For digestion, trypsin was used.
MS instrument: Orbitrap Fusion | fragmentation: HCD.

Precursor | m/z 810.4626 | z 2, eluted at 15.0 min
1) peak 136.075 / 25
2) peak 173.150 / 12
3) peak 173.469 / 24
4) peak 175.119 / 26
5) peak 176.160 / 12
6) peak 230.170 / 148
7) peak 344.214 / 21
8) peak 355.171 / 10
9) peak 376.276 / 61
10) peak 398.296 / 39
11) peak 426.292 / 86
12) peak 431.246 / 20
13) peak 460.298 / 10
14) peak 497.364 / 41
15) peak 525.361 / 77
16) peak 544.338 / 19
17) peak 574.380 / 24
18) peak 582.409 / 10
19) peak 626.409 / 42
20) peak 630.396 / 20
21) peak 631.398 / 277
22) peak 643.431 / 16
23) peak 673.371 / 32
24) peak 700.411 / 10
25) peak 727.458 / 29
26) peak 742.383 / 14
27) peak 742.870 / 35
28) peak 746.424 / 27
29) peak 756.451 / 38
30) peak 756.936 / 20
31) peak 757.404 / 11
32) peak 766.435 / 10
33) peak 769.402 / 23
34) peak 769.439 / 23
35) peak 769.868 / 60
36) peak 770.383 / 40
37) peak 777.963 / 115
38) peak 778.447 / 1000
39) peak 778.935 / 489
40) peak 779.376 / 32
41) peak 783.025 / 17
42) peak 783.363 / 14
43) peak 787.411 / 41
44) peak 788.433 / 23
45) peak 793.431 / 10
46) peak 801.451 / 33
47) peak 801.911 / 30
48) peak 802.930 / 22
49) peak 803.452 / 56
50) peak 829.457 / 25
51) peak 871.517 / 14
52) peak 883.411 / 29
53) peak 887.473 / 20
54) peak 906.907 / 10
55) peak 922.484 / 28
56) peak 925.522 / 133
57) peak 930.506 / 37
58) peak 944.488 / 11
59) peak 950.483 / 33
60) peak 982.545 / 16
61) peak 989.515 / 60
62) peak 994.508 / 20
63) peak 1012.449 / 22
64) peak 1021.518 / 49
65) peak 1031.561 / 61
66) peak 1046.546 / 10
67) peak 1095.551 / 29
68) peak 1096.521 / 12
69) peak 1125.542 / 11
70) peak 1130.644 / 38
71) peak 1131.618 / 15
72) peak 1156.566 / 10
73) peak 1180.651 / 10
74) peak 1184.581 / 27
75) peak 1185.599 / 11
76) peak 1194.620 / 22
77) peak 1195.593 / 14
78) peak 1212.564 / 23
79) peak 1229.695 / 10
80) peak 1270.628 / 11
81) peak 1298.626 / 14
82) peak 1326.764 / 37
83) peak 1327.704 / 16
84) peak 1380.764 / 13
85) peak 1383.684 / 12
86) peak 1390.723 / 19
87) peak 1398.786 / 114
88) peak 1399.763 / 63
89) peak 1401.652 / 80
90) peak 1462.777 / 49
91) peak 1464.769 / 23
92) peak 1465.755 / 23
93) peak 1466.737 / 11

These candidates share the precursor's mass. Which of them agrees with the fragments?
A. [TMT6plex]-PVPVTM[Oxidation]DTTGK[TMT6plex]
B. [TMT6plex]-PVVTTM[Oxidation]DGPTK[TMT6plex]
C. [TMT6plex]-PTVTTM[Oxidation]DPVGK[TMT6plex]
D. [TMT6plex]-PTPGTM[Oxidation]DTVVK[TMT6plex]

B fits best. Ion types: b and y; matched: 3 for A, 13 for B, 1 for C and 1 for D.

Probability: 90%
Peak identities: 376.276 is y1 | 574.380 is y3 | 631.398 is y4 | 746.424 is y5 | 994.508 is y7 | 1095.551 is y8 | 1194.620 is y9 | 426.292 is b2 | 525.361 is b3 | 626.409 is b4 | 727.458 is b5 | 989.515 is b7 | 1046.546 is b8 | 460.298 is y2-NH3 | 829.457 is y6-CH4SO | 930.506 is y7-CH4SO | 1031.561 is y8-CH4SO | 1229.695 is y10-CH4SO | 925.522 is b7-CH4SO | 982.545 is b8-CH4SO | 398.296 is a2 | 497.364 is a3 | 801.451 is p-H2O++ | 230.170 is whole tag